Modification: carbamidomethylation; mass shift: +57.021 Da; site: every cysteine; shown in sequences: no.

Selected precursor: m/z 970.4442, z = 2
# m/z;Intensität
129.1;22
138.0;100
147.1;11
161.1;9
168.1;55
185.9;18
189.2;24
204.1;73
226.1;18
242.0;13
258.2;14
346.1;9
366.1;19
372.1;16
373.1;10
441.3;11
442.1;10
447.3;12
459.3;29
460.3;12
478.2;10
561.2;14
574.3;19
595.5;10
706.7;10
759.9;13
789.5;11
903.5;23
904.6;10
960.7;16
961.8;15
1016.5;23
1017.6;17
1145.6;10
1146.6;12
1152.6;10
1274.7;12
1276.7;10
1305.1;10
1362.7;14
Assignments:
  147.1 y1 +K
  459.3 y4 +SPK
  574.3 y5 +D
  903.5 y8 +NSQ
  1016.5 y9 +L
  1145.6 y10 +E
  1274.7 y11 +E
  189.2 b2 +ST
  478.2 b5 +SSD
  129.1 y1-H2O
  441.3 y4-H2O
  561.2 b6-H2O
  161.1 a2
  258.2 y2-NH3 or b3-H2O
  789.5 y7 or y14^2
  460.3 y4 iso1
  904.6 y8 iso1
  1017.6 y9 iso1
Sequence: STSSDTSEELNSQDSPKK
Estimated confidence: 99%
PTMs: none; Elemental formula: C76H126N22O37; Calculated monoisotopic mass: 1938.8654 Da; Matched intensity: 38%; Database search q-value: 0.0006

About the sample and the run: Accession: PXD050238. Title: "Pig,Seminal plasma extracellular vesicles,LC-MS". The sample was prepared from Sus scrofa domesticus. Sample details: strain: Yorkshire; material: seminal plasma extracellular vesicles; extract: ultracentrifugation-isolated vesicles, urea lysis, FASP trypsin digest. Enzyme used for proteolysis: trypsin. Fragmentation by HCD; spectra measured on Orbitrap Fusion. Fragment tolerance: 0.5 m/z.